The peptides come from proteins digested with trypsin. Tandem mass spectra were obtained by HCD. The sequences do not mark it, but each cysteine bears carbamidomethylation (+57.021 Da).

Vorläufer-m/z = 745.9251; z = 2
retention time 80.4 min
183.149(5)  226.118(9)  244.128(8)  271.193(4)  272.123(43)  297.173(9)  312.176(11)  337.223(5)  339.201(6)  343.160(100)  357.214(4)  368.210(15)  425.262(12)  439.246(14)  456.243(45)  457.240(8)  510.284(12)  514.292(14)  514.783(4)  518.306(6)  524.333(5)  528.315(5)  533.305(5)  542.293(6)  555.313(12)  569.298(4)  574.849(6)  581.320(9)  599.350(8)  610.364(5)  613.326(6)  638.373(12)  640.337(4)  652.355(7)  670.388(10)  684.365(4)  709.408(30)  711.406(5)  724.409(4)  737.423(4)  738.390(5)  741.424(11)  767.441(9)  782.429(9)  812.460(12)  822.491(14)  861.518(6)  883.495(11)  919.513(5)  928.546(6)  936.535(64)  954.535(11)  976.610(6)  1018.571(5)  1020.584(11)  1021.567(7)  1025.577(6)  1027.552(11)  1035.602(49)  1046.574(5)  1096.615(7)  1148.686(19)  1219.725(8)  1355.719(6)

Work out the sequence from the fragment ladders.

The precursor ion (m/z 745.9251, charge 2+) has a neutral mass of 1489.836 Da.

Stepping through the y ions from the C-terminus, beginning from water plus a proton (19.018):
y2 312.176: +293.158 = a gap (could be H + R, in either order)
y3 425.262: +113.086 = L/I
y4 524.333: +99.071 = V
y5 638.373: +114.040 = N
y6 709.408: +71.035 = A
y7 822.491: +113.083 = L/I
y8 936.535: +114.044 = N
y9 1035.602: +99.067 = V
y10 1148.686: +113.084 = L/I
y11 1219.725: +71.039 = A
The whole peptide (MH+) lies 271.12 above the last y ion, matching a gap (could be D + R, in either order)

b ladder, starting at 1.007 for a proton, read from the N-terminus:
b2 272.123: +271.116 = a gap (could be D + R, in either order)
b3 343.160: +71.037 = A
b4 456.243: +113.083 = L/I
b5 555.313: +99.070 = V

Sequence with mass gaps: <271.116>ALVNLANVL<293.158>. Leu and Ile weigh the same, so both are written L.

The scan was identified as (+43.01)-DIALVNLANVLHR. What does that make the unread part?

(+43.01)-DI accounts for the 271.116 gap (calc. 271.117).
HR accounts for the 293.158 gap (calc. 293.160).
Its calculated mass is 1489.837 Da, and the precursor gives 1489.836.

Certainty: almost certain, 99%
Peak labels: 244.128 [a2]; 272.123 [b2]; 312.176 [y2]; 343.160 [b3]; 425.262 [y3]; 456.243 [b4]; 518.306 [y9 2+]; 524.333 [y4]; 555.313 [b5]; 574.849 [y10 2+]; 610.364 [y11 2+]; 638.373 [y5]; 709.408 [y6]; 822.491 [y7]; 919.513 [y8-NH3]; 936.535 [y8]; 1018.571 [y9-NH3]; 1035.602 [y9]; 1148.686 [y10]; 1219.725 [y11]